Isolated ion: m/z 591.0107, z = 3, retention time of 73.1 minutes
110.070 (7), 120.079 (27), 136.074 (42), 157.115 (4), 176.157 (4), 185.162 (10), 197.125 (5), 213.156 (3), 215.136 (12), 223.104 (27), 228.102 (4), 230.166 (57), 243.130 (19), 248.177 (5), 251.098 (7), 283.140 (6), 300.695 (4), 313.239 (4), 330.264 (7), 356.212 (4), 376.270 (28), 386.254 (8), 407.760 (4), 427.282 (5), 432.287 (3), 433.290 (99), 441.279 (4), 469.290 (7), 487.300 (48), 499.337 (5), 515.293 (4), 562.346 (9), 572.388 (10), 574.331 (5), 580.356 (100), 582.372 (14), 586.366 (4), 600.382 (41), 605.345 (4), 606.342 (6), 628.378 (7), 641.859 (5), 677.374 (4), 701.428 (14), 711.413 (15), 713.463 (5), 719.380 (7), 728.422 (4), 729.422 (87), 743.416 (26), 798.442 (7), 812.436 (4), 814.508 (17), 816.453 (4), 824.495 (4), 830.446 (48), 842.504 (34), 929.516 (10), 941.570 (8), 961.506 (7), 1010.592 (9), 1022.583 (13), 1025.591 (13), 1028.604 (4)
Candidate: EK(tmt)LELVSYFGK(tmt)
How sure: secure, 99%
Modified residues: a TMT 6/10/11-plex tag on K2 and a TMT 6/10/11-plex tag on K11 | Formula: C78[13C]8H137N15[15N]2O22 | Bond coverage: 9 of 10 | Protein match: 2',3'-cyclic-nucleotide 3'-phosphodiesterase (Cnp, P16330) | Taxon: Mus musculus | Measured neutral mass: 1770.010 Da | Order taken from the database: E1-K2
Assigned peaks:
| m/z | ion |
|---|---|
| 120.079 | Imm-F |
| 136.074 | Imm-Y |
| 185.162 | internal-LV-28 |
| 213.156 | internal-LV |
| 215.136 | internal-LE-28 |
| 223.104 | internal-SY-28 |
| 230.166 | intact tag |
| 243.130 | internal-LE |
| 251.098 | internal-SY |
| 300.695 | b3^2 |
| 356.212 | b4-18^2 |
| 376.270 | y1 |
| 433.290 | y2 |
| 469.290 | b2-18 |
| 487.300 | b2 |
| 562.346 | y3-18 |
| 572.388 | a3 |
| 580.356 | y3 |
| 582.372 | b3-18 |
| 600.382 | b3 |
| 701.428 | a4 |
| 711.413 | b4-18 |
| 713.463 | internal-K(tmt)LEL |
| 729.422 | b4 |
| 743.416 | y4 |
| 812.436 | y5-18 |
| 814.508 | a5 |
| 824.495 | b5-18 |
| 830.446 | y5 |
| 842.504 | b5 |
| 929.516 | y6 |
| 941.570 | b6 |
| 1010.592 | b7-18 |
| 1028.604 | b7 |

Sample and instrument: Taxonomy: Mus musculus. Striatal proteins digested on S-Trap with trypsin/LysC, TMT 11-plex labelled, pooled, high-pH reversed-phase fractionated into 24 fractions; nanoLC on C18 with Orbitrap Exploris 240 plus FAIMS Pro (CV -45/-60), HCD MS/MS. Recorded for this sample: run type: fraction series; material: striatum; mixed conditions: vehicle + L-dopa and sitagliptin + L-dopa; fraction: fraction 09. Proteins were cut into peptides with trypsin. Fragmentation: HCD; instrument: Orbitrap Exploris 240.